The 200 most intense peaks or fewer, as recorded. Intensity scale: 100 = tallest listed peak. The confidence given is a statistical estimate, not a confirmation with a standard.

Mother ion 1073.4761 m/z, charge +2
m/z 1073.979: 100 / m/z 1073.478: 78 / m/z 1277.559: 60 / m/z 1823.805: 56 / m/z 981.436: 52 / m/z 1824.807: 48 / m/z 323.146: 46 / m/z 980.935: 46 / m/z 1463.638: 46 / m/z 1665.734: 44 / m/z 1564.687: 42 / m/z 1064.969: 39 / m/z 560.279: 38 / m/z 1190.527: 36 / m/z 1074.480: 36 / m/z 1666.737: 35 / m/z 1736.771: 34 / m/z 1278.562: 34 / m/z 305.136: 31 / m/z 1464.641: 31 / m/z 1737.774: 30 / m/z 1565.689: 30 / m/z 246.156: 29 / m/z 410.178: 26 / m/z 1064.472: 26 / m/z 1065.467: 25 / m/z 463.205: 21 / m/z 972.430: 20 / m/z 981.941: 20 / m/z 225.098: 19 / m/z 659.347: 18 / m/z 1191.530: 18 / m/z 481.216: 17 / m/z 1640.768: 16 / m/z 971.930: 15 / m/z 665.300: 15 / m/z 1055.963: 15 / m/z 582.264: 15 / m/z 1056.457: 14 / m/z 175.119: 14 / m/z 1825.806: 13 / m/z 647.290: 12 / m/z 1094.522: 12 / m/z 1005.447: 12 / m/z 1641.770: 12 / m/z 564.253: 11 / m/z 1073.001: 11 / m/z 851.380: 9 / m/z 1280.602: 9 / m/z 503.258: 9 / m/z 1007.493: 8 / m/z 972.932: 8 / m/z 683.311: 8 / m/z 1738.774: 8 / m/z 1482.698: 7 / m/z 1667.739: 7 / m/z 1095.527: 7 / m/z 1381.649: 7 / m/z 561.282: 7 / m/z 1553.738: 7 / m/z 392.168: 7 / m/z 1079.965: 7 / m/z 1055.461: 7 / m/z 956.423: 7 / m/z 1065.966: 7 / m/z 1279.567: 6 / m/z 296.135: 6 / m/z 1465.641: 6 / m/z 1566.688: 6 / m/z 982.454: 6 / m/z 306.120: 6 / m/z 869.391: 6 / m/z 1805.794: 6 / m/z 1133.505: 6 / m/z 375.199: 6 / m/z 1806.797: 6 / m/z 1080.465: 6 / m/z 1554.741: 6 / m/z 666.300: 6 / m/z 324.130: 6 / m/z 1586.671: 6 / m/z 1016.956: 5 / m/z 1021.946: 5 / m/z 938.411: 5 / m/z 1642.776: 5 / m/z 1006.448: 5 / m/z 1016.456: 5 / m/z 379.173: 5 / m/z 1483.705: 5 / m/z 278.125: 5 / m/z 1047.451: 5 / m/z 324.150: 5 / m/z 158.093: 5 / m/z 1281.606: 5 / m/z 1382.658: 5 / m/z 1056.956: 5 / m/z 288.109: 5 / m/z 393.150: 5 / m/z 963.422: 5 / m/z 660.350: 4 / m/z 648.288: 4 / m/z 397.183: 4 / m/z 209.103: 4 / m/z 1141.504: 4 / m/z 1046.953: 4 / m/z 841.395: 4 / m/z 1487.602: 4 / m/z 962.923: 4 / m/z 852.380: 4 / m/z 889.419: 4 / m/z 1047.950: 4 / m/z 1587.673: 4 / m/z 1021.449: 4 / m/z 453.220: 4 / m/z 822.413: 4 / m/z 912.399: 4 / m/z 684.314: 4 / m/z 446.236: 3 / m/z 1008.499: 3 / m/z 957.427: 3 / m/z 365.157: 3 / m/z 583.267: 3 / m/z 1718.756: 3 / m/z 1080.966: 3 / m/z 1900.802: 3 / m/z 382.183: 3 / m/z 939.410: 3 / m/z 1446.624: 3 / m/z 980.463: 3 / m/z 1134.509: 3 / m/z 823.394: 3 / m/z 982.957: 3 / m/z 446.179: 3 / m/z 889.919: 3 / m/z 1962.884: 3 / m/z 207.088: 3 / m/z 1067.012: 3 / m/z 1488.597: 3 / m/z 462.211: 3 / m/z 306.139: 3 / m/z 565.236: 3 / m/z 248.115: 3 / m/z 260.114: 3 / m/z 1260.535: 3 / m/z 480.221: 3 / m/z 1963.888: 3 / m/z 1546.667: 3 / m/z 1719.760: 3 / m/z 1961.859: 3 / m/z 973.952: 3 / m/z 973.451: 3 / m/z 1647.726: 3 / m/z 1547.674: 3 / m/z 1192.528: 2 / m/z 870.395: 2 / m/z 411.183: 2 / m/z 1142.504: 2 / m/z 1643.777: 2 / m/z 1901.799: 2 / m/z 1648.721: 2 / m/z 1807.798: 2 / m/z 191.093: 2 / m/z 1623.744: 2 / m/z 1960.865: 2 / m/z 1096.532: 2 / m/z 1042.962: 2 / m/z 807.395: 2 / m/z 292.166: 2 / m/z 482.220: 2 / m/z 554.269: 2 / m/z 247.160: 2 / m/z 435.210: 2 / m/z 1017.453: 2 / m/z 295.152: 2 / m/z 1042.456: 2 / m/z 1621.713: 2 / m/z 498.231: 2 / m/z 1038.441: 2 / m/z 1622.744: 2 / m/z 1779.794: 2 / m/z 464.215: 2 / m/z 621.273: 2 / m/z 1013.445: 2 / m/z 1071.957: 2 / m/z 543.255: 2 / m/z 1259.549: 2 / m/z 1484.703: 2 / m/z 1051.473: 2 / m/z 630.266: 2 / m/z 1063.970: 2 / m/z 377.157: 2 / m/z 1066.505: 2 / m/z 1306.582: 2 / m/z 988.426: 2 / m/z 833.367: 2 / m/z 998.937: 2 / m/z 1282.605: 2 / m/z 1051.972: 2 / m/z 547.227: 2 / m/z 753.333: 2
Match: unidentified
Neutral mass: 2144.938 Da

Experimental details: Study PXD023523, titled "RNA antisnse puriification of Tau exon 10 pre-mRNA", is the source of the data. Sample source (organism): Homo sapiens. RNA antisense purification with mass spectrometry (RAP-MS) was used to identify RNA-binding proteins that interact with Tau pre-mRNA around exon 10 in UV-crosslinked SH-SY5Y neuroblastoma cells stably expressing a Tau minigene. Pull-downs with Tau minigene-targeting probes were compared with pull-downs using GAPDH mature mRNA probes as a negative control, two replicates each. UV crosslinking (600 mJ/cm2), lysis, biotinylated 90-mer DNA probe capture of target RNA on streptavidin beads, tryptic digestion; nanoLC C18 120 min gradient on Q Exactive HF, top-20 DDA; Proteome Discoverer 2.2. The protease used was trypsin. Spectra were acquired by HCD fragmentation; the instrument was Q Exactive HF.